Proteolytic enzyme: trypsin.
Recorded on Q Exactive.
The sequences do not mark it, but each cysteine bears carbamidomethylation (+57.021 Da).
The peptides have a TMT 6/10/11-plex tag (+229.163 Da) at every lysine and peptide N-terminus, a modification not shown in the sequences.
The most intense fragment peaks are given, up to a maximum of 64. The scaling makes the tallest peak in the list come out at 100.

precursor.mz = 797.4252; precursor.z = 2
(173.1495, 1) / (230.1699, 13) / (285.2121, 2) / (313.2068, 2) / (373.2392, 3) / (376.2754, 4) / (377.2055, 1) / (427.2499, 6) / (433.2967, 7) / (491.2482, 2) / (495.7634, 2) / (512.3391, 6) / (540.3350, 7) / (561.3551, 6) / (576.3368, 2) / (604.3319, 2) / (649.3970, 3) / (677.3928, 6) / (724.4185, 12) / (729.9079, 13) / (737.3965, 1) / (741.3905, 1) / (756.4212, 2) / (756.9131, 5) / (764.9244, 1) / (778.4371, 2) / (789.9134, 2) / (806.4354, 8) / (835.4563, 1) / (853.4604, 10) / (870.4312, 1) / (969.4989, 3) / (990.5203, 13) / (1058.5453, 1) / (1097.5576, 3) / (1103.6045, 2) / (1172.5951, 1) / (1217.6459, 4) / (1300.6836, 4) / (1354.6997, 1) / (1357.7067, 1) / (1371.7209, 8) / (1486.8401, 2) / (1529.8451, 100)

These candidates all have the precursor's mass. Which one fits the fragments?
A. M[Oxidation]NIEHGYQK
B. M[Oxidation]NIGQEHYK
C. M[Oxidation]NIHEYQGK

Option C. Matches (b and y ions) = 10 for A, 8 for B and 14 for C.

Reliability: confident, 99%
Ion assignments:
* 230.1699 = tag ion
* 376.2754 = y1
* 377.2055 = b1
* 427.2499 = b2-64
* 433.2967 = y2
* 491.2482 = b2
* 495.7634 = y6(2+)
* 540.3350 = b3-64
* 561.3551 = y3
* 576.3368 = a3
* 604.3319 = b3
* 677.3928 = b4-64
* 724.4185 = y4
* 741.3905 = b4
* 806.4354 = b5-64
* 835.4563 = y5-18
* 853.4604 = y5
* 870.4312 = b5
* 969.4989 = b6-64
* 990.5203 = y6
* 1097.5576 = b7-64
* 1103.6045 = y7
* 1217.6459 = y8